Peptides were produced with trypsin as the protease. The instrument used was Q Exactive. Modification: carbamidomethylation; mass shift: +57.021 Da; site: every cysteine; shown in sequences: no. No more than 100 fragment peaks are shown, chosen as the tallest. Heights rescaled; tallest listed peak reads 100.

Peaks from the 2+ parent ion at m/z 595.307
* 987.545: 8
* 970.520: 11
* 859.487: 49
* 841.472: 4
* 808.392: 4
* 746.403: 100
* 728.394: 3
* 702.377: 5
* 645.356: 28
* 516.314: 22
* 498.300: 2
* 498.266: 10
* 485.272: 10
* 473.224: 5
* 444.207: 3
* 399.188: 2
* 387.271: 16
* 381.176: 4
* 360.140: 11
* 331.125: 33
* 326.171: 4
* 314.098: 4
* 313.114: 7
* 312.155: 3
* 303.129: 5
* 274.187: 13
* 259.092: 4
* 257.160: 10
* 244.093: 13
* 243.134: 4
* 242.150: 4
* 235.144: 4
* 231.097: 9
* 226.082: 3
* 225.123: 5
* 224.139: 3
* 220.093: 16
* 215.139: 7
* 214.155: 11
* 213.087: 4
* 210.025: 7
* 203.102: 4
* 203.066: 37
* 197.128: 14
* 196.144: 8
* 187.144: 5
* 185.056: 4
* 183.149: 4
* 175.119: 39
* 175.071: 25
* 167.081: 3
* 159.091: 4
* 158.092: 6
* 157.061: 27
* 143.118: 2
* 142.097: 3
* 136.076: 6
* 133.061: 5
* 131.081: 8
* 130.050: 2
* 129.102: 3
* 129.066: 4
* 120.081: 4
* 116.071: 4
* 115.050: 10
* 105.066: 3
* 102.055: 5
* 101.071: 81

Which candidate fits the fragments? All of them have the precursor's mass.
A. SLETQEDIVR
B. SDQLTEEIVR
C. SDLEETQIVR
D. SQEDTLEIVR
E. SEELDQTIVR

B

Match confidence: 0.99
Peak assignments:
immonium Q 101.071
immonium E 102.055
y1-17 158.092
a2 175.071
y1 175.119
b2-18 185.056
internal LT-28 187.144
internal LT-18 197.128
b2 203.066
internal TE-28 203.102
internal TE-18 213.087
internal QL-28 214.155
internal LT 215.139
internal EI-18 225.123
internal TE 231.097
internal QL 242.150
internal EI 243.134
internal DQ 244.093
y2-17 257.160
internal EE 259.092
y2 274.187
a3 303.129
b3-18 313.114
b3-17 314.098
b3 331.125
internal TEE 360.140
y3 387.271
b4 444.207
internal LTEE 473.224
y8-18^2+ 485.272
y4-18 498.300
y4 516.314
y5 645.356
y6-18 728.394
y6 746.403
y7-18 841.472
y7 859.487
y8-17 970.520
y8 987.545